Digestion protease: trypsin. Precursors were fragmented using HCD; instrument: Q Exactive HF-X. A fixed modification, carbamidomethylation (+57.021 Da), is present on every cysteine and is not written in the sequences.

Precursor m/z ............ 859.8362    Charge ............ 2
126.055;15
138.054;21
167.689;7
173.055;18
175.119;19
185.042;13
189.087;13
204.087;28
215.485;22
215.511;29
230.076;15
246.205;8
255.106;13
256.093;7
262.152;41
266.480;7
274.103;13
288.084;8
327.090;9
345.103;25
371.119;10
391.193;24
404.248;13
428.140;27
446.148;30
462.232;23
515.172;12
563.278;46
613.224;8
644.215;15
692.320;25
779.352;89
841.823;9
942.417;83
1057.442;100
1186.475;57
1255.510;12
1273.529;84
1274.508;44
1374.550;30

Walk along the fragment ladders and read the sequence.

In neutral form, the 2+ precursor at m/z 859.8362 has a mass of 1717.658 Da.

The y ions, taken from the C-terminus, build up from water plus a proton (19.018):
y1 175.119: +156.101 = R
y2 262.152: +87.033 = S
y3 391.193: +129.041 = E
y4 462.232: +71.039 = A
y5 563.278: +101.046 = T
y6 692.320: +129.042 = E
y7 779.352: +87.032 = S
y8 942.417: +163.065 = Y
y9 1057.442: +115.025 = D
y10 1186.475: +129.033 = E
y12 1374.550: +188.075 = a gap that may be G + M, or S + T (this step gives no order)
From the last y ion to the whole peptide (MH+): 344.12 = an unassigned stretch

b series, read from the N-terminus, starting from a proton (1.007):
b2 173.055: +172.048 = a gap that may be D + G (this step gives no order)
b3 230.076: +57.021 = G
b4 345.103: +115.027 = D
b5 446.148: +101.045 = T

Across the two ladders, b 446.148 to the complement of y 1186.475: 87.05 = S

Result: (172.048 Da)GDTSEDYSETAESR, incomplete where a mass is shown.

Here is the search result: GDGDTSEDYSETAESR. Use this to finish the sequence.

Gap 172.048 -> GD (172.048)
Total: 1717.655 Da calculated, 1717.658 Da from the precursor.

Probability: 0.99
Fragment matches: y1 at 175.119, y2 at 262.152, y3 at 391.193, y4 at 462.232, y5 at 563.278, y6 at 692.320, y7 at 779.352, y8 at 942.417, y9 at 1057.442, y10 at 1186.475, y11 at 1273.529, y12 at 1374.550, b2 at 173.055, b3 at 230.076, b4 at 345.103, b5 at 446.148, y11-H2O at 1255.510, b4-H2O at 327.090, b5-H2O at 428.140, b6-H2O at 515.172, b7-H2O at 644.215, internal TS at 189.087, internal GDT-H2O at 256.093, internal GDT at 274.103, internal DGD at 288.084